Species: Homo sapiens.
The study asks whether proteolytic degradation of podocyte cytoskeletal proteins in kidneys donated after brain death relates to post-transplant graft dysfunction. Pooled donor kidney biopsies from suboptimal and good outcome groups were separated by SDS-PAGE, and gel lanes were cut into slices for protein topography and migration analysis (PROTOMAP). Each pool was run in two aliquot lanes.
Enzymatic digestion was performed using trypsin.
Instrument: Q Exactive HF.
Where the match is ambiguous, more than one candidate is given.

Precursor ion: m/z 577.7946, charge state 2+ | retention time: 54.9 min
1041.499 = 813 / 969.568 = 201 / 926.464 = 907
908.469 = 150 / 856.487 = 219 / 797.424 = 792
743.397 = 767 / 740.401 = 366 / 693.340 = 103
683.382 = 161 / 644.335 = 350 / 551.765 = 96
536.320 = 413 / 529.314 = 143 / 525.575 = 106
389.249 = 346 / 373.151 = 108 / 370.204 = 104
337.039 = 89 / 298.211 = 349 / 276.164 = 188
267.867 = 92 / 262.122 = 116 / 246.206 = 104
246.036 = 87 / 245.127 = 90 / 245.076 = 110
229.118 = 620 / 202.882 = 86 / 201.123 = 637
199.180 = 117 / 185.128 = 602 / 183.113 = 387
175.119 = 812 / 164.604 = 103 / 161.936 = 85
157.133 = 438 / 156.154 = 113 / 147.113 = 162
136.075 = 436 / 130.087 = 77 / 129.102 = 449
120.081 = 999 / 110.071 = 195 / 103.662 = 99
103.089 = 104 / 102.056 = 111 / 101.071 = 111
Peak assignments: 102.056 -> Imm-E, 120.081 -> Imm-F, 175.119 -> y1, 201.123 -> a2, 229.118 -> b2, 245.076 -> internal-DE, 276.164 -> y2, 389.249 -> y3, 536.320 -> y4, 683.382 -> y5, 740.401 -> y6, 797.424 -> y7, 908.469 -> y8-H2O, 926.464 -> y8, 1041.499 -> y9
Top hit: LDEGGFFLTR
Certainty: secure, 99%
Other contenders: -
Elemental formula: C53H79N13O16; Monoisotopic mass: 1153.5768 Da; Explained intensity: 53%; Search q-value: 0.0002; Source protein: Tyrosine-protein kinase FRK (FRK, P42685); Location: 170-179; Species: Homo sapiens; Observed mass: 1153.575 Da
Further peaks fit a co-eluting peptide: LALLVDTVGPR, 2+, precursor 577.35. Ions: 185.128 -> b2, 298.211 -> b3, 644.335 -> y6, 743.397 -> y7, 856.487 -> y8, 969.568 -> y9